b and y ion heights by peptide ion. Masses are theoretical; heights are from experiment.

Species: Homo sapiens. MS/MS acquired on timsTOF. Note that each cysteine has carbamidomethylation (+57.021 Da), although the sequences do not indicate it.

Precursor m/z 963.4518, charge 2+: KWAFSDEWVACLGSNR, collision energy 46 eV
433.215 (9999) <y4>
620.319 (1163) <b5>
706.330 (2403) <y6>
777.367 (3257) <y7>
876.436 (5659) <y8>
1062.515 (2636) <y9>
1149.536 (3798) <b9>
1493.688 (3720) <b12>

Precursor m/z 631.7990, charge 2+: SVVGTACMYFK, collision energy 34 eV
286.176 (3693) <b3>
457.245 (6533) <y3>
515.282 (4489) <b6>
588.285 (1421) <y4>
748.316 (3579) <y5>
819.353 (5170) <y6>
920.400 (1648) <y7>
977.422 (9999) <y8>
1076.490 (2614) <y9>

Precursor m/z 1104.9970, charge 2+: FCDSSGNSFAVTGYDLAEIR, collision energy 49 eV
417.246 (9730) <y3>
423.133 (7065) <b3>
488.283 (9066) <y4>
597.197 (4799) <b5>
601.367 (8534) <y5>
654.219 (8398) <b6>
716.394 (9999) <y6>
768.262 (3867) <b7>
855.294 (3867) <b8>
879.457 (6401) <y7>
936.479 (6801) <y8>
1037.526 (4665) <y9>
1136.595 (6533) <y10>
1172.468 (1200) <b11>
1207.632 (2400) <y11>
1273.515 (4133) <b12>
1330.537 (1333) <b13>
1441.732 (2800) <y13>

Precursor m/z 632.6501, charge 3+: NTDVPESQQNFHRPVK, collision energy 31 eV
216.098 (2046) <b2>
331.125 (3447) <b3>
343.234 (1632) <y3>
430.193 (1333) <b4>
499.335 (1954) <y4>
577.315 (713) <y9^2>
620.831 (2345) <y10^2>
636.394 (230) <y5>
685.352 (4575) <y11^2>
733.879 (9999) <y12^2>
743.321 (1816) <b7>
783.413 (782) <y13^2>
840.926 (4138) <y14^2>
891.450 (1609) <y15^2>
1025.564 (2230) <y8>
1153.623 (1149) <y9>